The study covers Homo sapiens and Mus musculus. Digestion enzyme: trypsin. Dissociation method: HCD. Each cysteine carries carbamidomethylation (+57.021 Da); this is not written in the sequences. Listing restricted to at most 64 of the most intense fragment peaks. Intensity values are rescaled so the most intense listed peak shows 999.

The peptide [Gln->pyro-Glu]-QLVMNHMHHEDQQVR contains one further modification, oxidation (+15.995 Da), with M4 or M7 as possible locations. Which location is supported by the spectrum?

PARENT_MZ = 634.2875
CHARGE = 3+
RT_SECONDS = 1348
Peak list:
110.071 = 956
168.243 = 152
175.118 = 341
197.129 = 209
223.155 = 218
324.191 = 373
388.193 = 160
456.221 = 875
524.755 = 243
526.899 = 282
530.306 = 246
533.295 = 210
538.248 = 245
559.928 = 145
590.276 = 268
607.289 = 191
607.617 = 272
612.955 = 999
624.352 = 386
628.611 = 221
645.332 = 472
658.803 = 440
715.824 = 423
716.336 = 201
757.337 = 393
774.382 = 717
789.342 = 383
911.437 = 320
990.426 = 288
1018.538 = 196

Position of the modification: M4. Written out: [Gln->pyro-Glu]-QLVM[Oxidation]NHMHHEDQQVR. The ions y9++ at 590.276, y10++ at 658.803 and y11++ at 715.824 fit M4 and not M7.

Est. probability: 99%
Labelled peaks: 175.118 = y1 | 530.306 = y4 | 645.332 = y5 | 774.382 = y6 | 911.437 = y7 | 456.221 = y7++ | 524.755 = y8++ | 590.276 = y9++ | 658.803 = y10++ | 715.824 = y11++ | 789.342 = y12++ | 324.191 = b3 | 990.426 = b8 | 757.337 = y6-NH3 | 197.129 = a2 | 612.955 = precursor-CH4SO+++ | 628.611 = precursor-NH3+++ | 110.071 = immonium H